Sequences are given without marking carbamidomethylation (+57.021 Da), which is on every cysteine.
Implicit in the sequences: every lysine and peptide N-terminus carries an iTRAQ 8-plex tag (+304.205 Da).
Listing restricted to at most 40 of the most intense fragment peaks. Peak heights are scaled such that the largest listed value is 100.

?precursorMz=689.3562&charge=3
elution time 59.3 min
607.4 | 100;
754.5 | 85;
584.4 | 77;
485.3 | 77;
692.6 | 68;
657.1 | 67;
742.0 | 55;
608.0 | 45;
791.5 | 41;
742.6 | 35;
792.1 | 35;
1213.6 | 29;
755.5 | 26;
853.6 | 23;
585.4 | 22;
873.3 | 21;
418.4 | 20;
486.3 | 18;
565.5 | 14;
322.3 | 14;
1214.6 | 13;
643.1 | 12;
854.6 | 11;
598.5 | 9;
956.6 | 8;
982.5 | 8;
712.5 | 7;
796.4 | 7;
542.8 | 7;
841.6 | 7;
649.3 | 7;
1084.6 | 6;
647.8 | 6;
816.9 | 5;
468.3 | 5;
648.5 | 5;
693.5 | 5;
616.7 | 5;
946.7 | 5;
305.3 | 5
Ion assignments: 322.3: y2+ +FR, 485.3: y3+ +Y, 584.4: y4+ +V, 754.5: y6+ +AV, 853.6: y7+ +V, 982.5: y8+ +E, 418.4: b1+ +L, 565.5: b2+ +F, 712.5: b3+ +M[+15.9949], 841.6: b4+ +E, 956.6: b5+ +D, 1084.6: b6+ +Q, 1213.6: b7+ +E, 607.4: b7++, 657.1: b8++ +V, 692.6: b9++ +A, 742.0: b10++ +V, 791.5: b11++ +V, 873.3: b12++ +Y, 946.7: b13++ +F, 305.3: y2-NH3+, 468.3: y3-NH3+, 598.5: b7-H2O++, 647.8: b8-H2O++, 486.3: y3+ 13C, 585.4: y4+ 13C, 755.5: y6+ 13C, 854.6: y7+ 13C, 1214.6: b7+ 13C
Ranked matches:
1) LFM[+15.9949]EDQEVAVVYFR	secure, 99%
Elemental formula: C88[13C]7H144N21[15N]O27S | Theoretical neutral mass: 2065.0497 Da | Precursor mass error: -1.4 ppm | Matched intensity: 84% | Cleavages seen: 13 of 13 | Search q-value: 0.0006 | Protein: Glutathione synthetase (Gss, P46413) | Residues: 254-267 | Precursor neutral mass: 2065.047 Da | Order taken from the database: none

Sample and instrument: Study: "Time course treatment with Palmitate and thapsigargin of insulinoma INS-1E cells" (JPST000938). Taxonomy: Rattus rattus. Recorded for this sample: material: INS-1E insulinoma cells; strain: INS-1E. Peptides were produced with trypsin as the protease. Which instrument and fragmentation? LTQ Orbitrap Velos and CID. Fragments were measured at unit resolution, so match them within 0.5 m/z.